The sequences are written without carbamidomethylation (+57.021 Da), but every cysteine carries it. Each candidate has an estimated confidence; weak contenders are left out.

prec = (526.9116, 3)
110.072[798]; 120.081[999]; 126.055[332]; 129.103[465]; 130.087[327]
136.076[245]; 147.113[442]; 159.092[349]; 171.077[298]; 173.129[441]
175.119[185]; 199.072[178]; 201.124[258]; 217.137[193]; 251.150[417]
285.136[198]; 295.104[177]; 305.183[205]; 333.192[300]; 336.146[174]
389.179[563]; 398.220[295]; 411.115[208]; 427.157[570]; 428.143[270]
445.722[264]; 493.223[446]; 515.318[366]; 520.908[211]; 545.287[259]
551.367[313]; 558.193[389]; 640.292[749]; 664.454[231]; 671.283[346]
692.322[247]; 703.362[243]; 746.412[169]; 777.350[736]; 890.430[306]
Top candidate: QSNDMLIHFCWK
Estimated probability: 99%
Modifications: only the fixed ones; Monoisotopic mass: 1577.7119 Da; Precursor mass error: +0.7 ppm; Neutral mass: 1577.713 Da; Order taken from the database: Q1-L6
Explained peaks: 110.072 (imm(H)); 120.081 (imm(F)); 129.103 (y1-H2O); 130.087 (y1-NH3); 147.113 (y1); 159.092 (imm(W)); 199.072 (b2-NH3); 285.136 (internal HF); 333.192 (y2); 389.179 (y5^2); 427.157 (b4-H2O); 428.143 (b4-NH3); 445.722 (y6^2); 493.223 (y3); 520.908 (prec-H2O^3); 558.193 (b5-H2O); 640.292 (y4); 671.283 (b6-H2O); 777.350 (y5); 890.430 (y6)
Probably mixed in: LHFFM(+15.99)PGFAPLSAK [z=3] - 251.150 (b2); 305.183 (y3); 398.220 (b3); 515.318 (y5); 545.287 (b4); 692.322 (b5)

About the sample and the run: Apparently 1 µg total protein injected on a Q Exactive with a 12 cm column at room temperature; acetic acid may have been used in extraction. The protease used was trypsin. Ions fragmented via HCD.